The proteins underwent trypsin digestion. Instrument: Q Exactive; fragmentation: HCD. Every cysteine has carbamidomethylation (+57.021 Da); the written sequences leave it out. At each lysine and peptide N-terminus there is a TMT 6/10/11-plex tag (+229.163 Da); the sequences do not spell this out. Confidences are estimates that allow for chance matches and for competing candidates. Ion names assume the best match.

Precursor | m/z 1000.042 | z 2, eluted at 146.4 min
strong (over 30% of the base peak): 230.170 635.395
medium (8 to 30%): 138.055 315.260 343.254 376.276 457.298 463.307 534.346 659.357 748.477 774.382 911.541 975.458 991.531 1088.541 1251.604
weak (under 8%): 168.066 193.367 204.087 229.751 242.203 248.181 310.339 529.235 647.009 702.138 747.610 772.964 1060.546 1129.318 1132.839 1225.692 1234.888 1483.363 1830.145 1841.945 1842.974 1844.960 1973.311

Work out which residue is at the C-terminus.
Lysine [K].

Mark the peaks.
376.276 -> y1 +K | 463.307 -> y2 +S | 534.346 -> y3 +A | 635.395 -> y4 +T | 748.477 -> y5 +L | 911.541 -> y6 +Y | 1225.692 -> y9 +SNL | 343.254 -> b1 +I | 457.298 -> b2 +N | 659.357 -> b4 +SD | 774.382 -> b5 +D | 975.458 -> b7 +SN | 1088.541 -> b8 +L | 1251.604 -> b9 +Y | 315.260 -> a1 | 1060.546 -> a8 | 991.531 -> prec-NH3++ | 230.170 -> tag ion

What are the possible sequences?
* INSDDSNLYLTASK | 99%

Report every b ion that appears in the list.
b1, b2, b4, b5, b7, b8 and b9.

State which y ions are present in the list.
y1, y2, y3, y4, y5, y6 and y9.